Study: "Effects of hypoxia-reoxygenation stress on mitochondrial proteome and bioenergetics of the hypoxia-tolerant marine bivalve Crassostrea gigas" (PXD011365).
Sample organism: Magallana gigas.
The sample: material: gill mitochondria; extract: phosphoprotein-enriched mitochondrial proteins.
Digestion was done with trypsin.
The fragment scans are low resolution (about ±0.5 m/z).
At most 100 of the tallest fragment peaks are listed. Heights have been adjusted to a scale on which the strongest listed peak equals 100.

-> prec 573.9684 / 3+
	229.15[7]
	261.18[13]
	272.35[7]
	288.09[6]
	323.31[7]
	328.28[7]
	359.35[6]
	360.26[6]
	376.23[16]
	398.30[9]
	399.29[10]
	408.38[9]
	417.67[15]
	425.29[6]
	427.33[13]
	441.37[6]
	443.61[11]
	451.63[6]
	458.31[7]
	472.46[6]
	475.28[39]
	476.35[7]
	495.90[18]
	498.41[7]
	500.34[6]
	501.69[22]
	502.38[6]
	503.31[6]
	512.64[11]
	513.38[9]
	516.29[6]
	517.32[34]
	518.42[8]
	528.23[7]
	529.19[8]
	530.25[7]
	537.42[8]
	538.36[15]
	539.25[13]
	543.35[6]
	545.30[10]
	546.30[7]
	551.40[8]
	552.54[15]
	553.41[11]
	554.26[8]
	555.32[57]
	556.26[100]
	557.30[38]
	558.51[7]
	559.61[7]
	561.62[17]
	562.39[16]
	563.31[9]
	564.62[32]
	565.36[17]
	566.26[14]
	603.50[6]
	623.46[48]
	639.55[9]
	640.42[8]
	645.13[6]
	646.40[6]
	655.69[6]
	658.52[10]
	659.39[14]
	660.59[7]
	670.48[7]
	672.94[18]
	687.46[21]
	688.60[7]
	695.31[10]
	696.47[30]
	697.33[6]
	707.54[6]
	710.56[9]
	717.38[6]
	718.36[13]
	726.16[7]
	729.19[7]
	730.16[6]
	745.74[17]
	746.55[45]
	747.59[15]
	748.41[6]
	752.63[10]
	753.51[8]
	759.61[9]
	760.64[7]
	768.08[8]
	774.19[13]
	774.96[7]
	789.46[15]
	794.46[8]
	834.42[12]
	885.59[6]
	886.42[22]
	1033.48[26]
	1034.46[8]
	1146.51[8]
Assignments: y2 = 261.18; y3 = 376.23; y4 = 475.28; y6 = 687.46; y7 = 834.42; y7++ = 417.67; y9++ = 501.69; y13++ = 746.55; b2 = 229.15; b3 = 328.28; b6 = 718.36; b7++ = 408.38; b8 = 886.42; b9 = 1033.48; b9++ = 517.32; b10 = 1146.51; b11++ = 623.46; b12++ = 672.94; b7-H2O++ = 399.29; a5 = 543.35; y4 isotope = 476.35; y6 isotope = 688.60; b9 isotope = 1034.46
Peptide: VEVENFPAFIVVDNK (confident, 99%)
Theoretical neutral mass: 1718.8879 Da
Precursor mass error: -2.7 ppm
Bonds covered: 10 of 14
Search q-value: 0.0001
Precursor neutral mass: 1718.883 Da